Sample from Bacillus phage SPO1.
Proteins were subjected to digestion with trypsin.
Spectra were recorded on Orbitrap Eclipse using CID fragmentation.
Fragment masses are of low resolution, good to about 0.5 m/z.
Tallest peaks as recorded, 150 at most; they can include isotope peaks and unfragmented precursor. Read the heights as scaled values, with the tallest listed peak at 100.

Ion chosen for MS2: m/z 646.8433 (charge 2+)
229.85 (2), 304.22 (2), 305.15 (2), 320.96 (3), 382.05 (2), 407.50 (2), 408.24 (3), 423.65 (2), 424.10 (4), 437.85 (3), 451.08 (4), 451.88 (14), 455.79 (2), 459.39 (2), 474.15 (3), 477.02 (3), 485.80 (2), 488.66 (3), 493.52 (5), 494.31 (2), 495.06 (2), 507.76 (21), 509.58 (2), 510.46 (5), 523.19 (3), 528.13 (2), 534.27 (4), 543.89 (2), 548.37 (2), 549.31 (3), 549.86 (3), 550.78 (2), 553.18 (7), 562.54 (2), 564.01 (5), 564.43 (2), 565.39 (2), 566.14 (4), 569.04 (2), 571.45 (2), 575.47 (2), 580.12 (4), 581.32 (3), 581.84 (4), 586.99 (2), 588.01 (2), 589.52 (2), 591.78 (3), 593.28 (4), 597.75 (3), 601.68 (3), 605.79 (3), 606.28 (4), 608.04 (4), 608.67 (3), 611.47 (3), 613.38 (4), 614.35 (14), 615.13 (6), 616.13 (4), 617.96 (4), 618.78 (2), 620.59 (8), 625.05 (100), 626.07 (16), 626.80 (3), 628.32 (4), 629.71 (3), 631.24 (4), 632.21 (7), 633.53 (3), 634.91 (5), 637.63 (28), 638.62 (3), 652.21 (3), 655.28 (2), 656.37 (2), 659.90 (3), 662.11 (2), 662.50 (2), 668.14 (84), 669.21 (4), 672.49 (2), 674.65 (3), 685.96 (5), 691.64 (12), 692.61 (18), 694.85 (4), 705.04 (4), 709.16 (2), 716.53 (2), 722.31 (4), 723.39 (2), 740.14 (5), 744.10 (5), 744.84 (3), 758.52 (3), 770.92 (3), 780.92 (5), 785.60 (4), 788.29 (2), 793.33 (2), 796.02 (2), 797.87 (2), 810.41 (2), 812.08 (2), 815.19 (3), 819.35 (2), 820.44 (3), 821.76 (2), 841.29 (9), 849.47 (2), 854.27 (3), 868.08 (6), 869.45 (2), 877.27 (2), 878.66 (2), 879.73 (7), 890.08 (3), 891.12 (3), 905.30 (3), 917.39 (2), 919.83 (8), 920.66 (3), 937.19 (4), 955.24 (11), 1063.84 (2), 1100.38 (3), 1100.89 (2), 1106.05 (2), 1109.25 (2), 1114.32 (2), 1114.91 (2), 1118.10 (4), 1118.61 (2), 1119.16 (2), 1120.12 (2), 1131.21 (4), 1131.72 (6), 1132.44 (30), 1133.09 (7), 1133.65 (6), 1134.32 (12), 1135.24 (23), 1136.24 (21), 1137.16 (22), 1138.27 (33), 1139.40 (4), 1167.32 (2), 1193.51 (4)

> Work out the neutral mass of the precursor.
First m/z − 1.00728, then × 2: 1291.672 Da.

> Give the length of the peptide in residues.
Residue count: 8.

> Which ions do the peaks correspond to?
625.05,y5
740.14,y6 +D
841.29,y7 +T
451.88,b1 +[+304.2071]-F
553.18,b2 +T
668.14,b3 +D
955.24,b6 +ISS
1100.38,b7-H2O
424.10,a1
637.63,prec-H2O++
626.07,y5 iso1
669.21,b3 iso1

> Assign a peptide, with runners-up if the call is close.
* [+304.2071]-FTDISSYR, 95%

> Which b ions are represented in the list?
b1, b2, b3 and b6.

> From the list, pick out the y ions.
y5, y6 and y7.

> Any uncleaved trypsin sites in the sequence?
No missed sites.

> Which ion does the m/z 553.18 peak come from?
m/z 553.18, ion b2, the first 2 residues (FT), charge 1+.